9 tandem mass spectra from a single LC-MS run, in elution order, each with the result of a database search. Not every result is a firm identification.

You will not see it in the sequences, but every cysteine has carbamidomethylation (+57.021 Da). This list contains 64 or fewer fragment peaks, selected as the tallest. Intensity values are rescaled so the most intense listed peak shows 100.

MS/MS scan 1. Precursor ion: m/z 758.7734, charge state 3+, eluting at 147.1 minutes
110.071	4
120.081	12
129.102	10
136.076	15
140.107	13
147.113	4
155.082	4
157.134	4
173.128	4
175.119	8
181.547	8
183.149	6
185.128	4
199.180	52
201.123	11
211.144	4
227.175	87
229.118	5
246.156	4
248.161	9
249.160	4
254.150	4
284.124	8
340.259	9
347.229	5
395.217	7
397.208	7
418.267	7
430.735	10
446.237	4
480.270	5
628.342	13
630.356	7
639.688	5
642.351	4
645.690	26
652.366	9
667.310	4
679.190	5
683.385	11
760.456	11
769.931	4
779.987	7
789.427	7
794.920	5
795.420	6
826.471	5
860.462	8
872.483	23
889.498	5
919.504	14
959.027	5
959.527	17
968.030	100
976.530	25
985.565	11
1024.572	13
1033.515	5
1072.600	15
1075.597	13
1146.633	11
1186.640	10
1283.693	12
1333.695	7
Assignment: LLLPGELAK(+56.03)HAVSEGTK(+56.03)AVTK 0.90
Precursor mass error: -0.5 ppm
What each peak is: 968.030 y(18)(2+) | 227.175 b(2) | 199.180 a(2) | 645.690 y(18)(3+) | 976.530 y(9) | 1072.600 y(20)-17(2+) | 919.504 y(17)(2+) | 1024.572 y(19)(2+) | 1075.597 y(10) | 1283.693 y(12) | 1146.633 y(11) | 201.123 y(4)-17(2+) | 683.385 y(19)(3+) | 760.456 y(7) | 129.102 y(1)-18 | 248.161 y(2) | 340.259 b(3) | 652.366 int. PGELAK(+56.03) | 284.124 int. PGE | 418.267 y(4) | 397.208 int. LPGE | 183.149 int. LP-28 | 889.498 y(8) | 347.229 y(3) | 959.027 y(18)-18(2+) | 826.471 y(15)(2+) | 185.128 int. LA | 769.931 y(14)(2+) | 147.113 y(1) | 642.351 y(12)(2+) | 110.071 imm. H | 155.082 int. PG | 157.134 int. LA-28 | 211.144 int. LP

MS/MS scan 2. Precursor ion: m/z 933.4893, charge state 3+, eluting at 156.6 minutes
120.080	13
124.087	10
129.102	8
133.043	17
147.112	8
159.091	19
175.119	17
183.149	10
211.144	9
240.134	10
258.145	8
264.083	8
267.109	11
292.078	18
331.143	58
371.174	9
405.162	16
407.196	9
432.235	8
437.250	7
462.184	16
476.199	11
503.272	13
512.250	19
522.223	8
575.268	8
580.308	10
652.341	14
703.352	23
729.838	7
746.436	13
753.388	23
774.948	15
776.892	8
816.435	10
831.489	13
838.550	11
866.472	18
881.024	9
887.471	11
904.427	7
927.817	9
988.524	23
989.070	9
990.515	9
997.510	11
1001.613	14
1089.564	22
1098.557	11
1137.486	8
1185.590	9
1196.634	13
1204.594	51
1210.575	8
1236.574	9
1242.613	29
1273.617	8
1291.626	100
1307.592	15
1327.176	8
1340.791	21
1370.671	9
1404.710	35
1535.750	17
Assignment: RGILTLK(+56.03)YPIEHGIITNWDDMEK 0.35
What each peak is: 1340.791 b(11) | 159.091 imm. W | 1001.613 b(8) | 1196.634 b(20)(2+) | 838.550 b(7) | 927.817 parent-17(3+) | 407.196 y(3) | 881.024 b(15)(2+) | 147.112 y(1) | 522.223 y(4) | 129.102 y(1)-18 | 258.145 y(2)-18 | 729.838 y(12)(2+)

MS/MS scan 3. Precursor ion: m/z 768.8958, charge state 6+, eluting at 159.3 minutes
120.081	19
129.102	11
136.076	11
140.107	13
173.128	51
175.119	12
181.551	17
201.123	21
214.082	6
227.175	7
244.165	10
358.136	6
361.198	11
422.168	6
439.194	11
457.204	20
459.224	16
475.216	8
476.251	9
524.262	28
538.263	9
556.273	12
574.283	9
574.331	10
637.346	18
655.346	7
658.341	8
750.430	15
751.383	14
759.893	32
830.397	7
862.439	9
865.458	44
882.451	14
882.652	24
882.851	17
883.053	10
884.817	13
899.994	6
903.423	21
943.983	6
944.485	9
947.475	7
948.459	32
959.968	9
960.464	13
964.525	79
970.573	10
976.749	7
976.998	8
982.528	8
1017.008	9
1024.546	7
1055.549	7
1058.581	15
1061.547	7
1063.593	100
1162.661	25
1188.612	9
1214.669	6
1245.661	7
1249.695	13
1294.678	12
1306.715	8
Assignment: SIVNYKPK(+56.03)IDQLEGDHQLIQEALIFDNKHTNYTMEHIR selected as M+1 0.20; SIVNYK(+56.03)PKIDQLEGDHQLIQEALIFDNKHTNYTMEHIR selected as M+1 0.20
Positional isomers that this scan does not fully resolve.
What each peak is, taking the likeliest candidate: 173.128 a(2) | 201.123 b(2) | 903.423 y(14)(2+) | 120.081 imm. F | 960.464 y(15)(2+) 13C | 175.119 y(1) | 136.076 imm. Y | 959.968 y(15)(2+) | 1188.612 b(20)(2+) | 947.475 b(16)(2+) | 1214.669 b(10)

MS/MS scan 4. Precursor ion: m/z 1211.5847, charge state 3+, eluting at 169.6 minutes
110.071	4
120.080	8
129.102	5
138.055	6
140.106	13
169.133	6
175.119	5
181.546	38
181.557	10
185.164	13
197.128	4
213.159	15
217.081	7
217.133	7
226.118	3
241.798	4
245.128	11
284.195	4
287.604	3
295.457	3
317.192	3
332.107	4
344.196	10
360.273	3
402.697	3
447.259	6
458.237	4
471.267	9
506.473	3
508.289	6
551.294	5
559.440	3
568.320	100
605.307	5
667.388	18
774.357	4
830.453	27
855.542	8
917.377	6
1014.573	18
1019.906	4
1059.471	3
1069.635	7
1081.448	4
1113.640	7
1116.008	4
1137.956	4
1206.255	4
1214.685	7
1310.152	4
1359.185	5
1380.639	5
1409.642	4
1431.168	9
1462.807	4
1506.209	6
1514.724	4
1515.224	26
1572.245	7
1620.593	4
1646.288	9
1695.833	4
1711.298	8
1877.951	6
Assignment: VLSEDEEDVDFDIIHNANDTFTVK(+56.03)YVPPAAGR 0.40
What each peak is: 568.320 y(6) | 830.453 y(8) | 667.388 y(7) | 1014.573 y(9) | 213.159 b(2) | 185.164 a(2) | 471.267 y(5) | 120.080 imm. F | 217.081 int. SE | 1214.685 y(11) | 1113.640 y(10) | 447.259 int. VK(+56.03)Y | 917.377 b(8) | 169.133 int. VP-28 | 175.119 y(1) | 551.294 y(6)-17 | 332.107 int. SED | 1462.807 y(13) | 197.128 int. VP | 284.195 int. VK(+56.03) | 110.071 imm. H

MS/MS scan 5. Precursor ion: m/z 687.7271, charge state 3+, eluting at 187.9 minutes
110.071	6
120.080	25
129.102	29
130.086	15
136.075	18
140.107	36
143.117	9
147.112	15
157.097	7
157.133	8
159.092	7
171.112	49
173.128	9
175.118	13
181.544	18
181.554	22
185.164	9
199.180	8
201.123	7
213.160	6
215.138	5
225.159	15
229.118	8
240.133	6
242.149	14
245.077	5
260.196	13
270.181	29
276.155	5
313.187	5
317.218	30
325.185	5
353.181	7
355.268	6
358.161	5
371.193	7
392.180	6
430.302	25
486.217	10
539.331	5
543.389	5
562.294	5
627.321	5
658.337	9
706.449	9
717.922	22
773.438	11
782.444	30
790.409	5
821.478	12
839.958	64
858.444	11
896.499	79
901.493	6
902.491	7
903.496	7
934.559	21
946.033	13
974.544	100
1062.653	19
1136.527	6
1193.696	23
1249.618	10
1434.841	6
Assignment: IGVLDEGK(+56.03)MKLDYILGLK 0.85
Precursor mass error: +0.2 ppm; Organism: Homo sapiens
What each peak is: 974.544 y(17)(2+) | 896.499 y(15)(2+) | 839.958 y(14)(2+) | 171.112 b(2) | 317.218 y(3) | 782.444 y(13)(2+) | 270.181 b(3) | 129.102 y(1)-18 | 430.302 y(4) | 1193.696 y(10) | 717.922 y(12)(2+) | 934.559 y(8) | 1062.653 y(9) | 136.075 imm. Y | 147.112 y(1) | 130.086 y(1)-17 | 242.149 int. GK(+56.03) | 946.033 y(16)(2+) | 260.196 y(2) | 821.478 y(7) | 773.438 y(13)-18(2+) | 486.217 int. DEGK(+56.03) | 706.449 y(6) | 185.164 int. VL-28 | 143.117 a(2) | 229.118 int. LD | 353.181 int. EGK(+56.03)-18 | 371.193 int. EGK(+56.03) | 201.123 int. LD-28 | 157.097 int. GV | 213.160 int. VL | 392.180 int. LDY | 1434.841 y(12) | 901.493 b(16)(2+) | 245.077 int. DE | 543.389 y(5) | 358.161 int. LDE

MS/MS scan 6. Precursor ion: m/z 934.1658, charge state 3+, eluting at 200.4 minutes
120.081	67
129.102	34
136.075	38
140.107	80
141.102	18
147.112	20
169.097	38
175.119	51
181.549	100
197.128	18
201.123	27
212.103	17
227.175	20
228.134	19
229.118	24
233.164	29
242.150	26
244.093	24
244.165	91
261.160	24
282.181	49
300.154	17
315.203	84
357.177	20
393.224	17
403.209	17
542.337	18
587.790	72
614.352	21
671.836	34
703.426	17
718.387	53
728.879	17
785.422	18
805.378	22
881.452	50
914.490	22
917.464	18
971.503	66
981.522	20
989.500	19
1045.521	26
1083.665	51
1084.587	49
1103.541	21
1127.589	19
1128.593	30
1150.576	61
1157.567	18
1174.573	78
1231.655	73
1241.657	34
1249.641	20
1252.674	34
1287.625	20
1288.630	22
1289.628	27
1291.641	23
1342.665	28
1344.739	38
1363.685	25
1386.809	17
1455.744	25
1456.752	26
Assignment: KAFEEAEK(+56.03)NAPAIIFIDELDAIAPK selected as M+1 0.85
Organism: Homo sapiens
What each peak is: 244.165 y(2) | 315.203 y(3) | 1174.573 b(10) | 1231.655 y(11) | 587.790 b(10)(2+) | 120.081 imm. F | 971.503 y(9) | 282.181 int. PAI | 1084.587 y(10) | 1344.739 y(12) | 129.102 y(1)-18 | 671.836 b(12)(2+) | 1342.665 b(12) | 1456.752 b(13) 13C | 1455.744 b(13) | 805.378 b(7) | 614.352 y(6) | 1103.541 b(9) | 147.112 y(1) | 989.500 b(8) | 542.337 int. PAIIF | 300.154 int. LDA

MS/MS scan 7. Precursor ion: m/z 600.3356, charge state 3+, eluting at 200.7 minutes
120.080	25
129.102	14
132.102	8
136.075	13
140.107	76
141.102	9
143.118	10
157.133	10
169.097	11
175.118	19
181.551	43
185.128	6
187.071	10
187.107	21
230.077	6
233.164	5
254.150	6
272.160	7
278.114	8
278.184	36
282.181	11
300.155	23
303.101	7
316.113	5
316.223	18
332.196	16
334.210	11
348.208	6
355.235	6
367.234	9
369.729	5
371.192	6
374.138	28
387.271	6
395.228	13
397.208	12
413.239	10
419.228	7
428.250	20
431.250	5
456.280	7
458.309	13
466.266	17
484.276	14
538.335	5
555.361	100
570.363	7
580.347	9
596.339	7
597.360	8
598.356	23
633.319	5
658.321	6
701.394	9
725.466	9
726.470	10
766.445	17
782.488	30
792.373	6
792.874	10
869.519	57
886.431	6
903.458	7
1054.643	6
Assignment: GLKEGIPALDNFLDK(+56.03)L 0.40
What each peak is: 120.080 imm. F | 598.356 b(6) | 428.250 b(4) | 316.223 y(2) | 766.445 b(8) | 282.181 b(3)-17 | 413.239 y(3)-18 | 143.118 a(2) | 580.347 b(6)-18 | 141.102 b(3)-18(2+) | 132.102 y(1) | 570.363 a(6) | 348.208 b(7)(2+) | 431.250 y(3)

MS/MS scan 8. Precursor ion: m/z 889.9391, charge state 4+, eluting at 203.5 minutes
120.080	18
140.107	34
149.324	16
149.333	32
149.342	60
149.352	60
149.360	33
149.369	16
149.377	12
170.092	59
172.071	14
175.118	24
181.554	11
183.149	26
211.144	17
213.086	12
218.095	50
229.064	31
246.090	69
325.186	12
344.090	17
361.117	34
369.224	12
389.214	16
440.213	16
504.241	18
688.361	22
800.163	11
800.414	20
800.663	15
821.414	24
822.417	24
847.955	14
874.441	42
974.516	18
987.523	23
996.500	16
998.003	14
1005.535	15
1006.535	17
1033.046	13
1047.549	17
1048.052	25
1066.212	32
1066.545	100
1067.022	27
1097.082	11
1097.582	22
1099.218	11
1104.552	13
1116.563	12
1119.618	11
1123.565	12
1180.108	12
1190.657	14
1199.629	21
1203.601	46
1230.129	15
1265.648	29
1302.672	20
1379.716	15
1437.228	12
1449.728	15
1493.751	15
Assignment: NMDPLNDNIATLLHQSSDKFVSELWK(+56.03)DVDR 0.90
Precursor mass error: -0.9 ppm; Organism: Homo sapiens
What each peak is: 1066.545 y(27)(3+) 13C | 246.090 b(2) | 218.095 a(2) | 1203.601 y(9) | 874.441 y(6) | 361.117 b(3) | 1066.212 y(27)(3+) | 229.064 b(2)-17 | 1265.648 y(21)(2+) | 183.149 int. PL-28 | 175.118 y(1) | 987.523 y(7) | 688.361 y(5) | 1302.672 y(10) | 120.080 imm. F | 504.241 y(4) | 344.090 b(3)-17 | 211.144 int. PL | 440.213 int. DPLN | 389.214 y(3) | 1230.129 y(20)(2+) | 1449.728 y(11) | 1493.751 y(25)(2+) | 998.003 y(16)(2+) | 1104.552 y(28)(3+) | 213.086 int. DP | 325.186 int. PLN | 1116.563 y(8)

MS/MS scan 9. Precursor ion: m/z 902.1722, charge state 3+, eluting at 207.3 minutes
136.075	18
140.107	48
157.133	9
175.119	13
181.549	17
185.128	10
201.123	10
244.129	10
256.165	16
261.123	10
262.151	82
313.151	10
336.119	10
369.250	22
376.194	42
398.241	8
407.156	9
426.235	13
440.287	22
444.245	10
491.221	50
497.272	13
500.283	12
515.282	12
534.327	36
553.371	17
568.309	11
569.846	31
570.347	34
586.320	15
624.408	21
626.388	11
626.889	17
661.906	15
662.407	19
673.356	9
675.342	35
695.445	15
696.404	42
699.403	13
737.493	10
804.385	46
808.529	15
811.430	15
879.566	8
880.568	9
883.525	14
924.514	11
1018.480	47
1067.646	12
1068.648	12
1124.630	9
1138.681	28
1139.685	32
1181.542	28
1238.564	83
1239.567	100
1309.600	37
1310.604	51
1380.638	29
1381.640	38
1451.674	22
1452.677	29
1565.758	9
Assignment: DLAPYLPSVTPGLK(+56.03)ASLLDPVPEVR selected as M+1 0.40
What each peak is: 696.404 y(6) | 136.075 imm. Y | 811.430 y(7) | 175.119 y(1) | 500.283 y(4) | 924.514 y(8) | 201.123 a(2) | 673.356 b(6) | 1124.630 y(10)

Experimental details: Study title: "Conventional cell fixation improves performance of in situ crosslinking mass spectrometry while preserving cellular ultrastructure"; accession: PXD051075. The study's record names Escherichia coli and Homo sapiens. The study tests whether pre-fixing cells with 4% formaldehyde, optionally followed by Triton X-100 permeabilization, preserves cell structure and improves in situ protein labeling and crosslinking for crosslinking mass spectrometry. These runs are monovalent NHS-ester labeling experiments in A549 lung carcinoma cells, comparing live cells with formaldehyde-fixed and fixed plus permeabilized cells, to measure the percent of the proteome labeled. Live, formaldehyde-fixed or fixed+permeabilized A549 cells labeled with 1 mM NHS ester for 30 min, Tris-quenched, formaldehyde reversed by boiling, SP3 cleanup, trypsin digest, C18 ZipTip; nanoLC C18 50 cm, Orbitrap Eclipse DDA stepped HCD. The protein sample was treated with trypsin for digestion. Acquisition: HCD on Orbitrap Eclipse.